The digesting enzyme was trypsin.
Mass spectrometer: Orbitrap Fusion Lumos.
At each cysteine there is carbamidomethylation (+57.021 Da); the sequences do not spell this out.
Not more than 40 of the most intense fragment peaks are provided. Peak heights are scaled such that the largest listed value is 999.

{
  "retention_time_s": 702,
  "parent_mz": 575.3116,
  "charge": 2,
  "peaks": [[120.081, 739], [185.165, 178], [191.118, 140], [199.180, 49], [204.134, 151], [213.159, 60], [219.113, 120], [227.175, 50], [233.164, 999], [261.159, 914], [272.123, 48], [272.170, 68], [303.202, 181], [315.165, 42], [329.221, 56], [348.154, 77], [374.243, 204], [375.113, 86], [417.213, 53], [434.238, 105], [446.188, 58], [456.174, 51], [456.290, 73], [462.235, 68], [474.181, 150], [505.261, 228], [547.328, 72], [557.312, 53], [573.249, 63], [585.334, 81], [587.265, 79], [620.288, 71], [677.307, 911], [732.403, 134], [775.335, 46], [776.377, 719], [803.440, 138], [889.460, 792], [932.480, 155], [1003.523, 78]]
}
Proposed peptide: FLLVGDSDVGK (firm)
Modified residues: none
Theoretical neutral mass: 1148.6077 Da
Error: +0.8 ppm
Bond coverage: 7 of 10
Neutral mass: 1148.609 Da
Fragment ions:
y2: 204.134
y3: 303.202
y5: 505.261
y6: 620.288
y7: 677.307
y8: 776.377
y9: 889.460
b2: 261.159
b3: 374.243
a2: 233.164
int LV-CO: 185.165
int LL-CO: 199.180
int LV: 213.159
int LL: 227.175
int VGD: 272.123
int GDSD: 375.113
immonium F: 120.081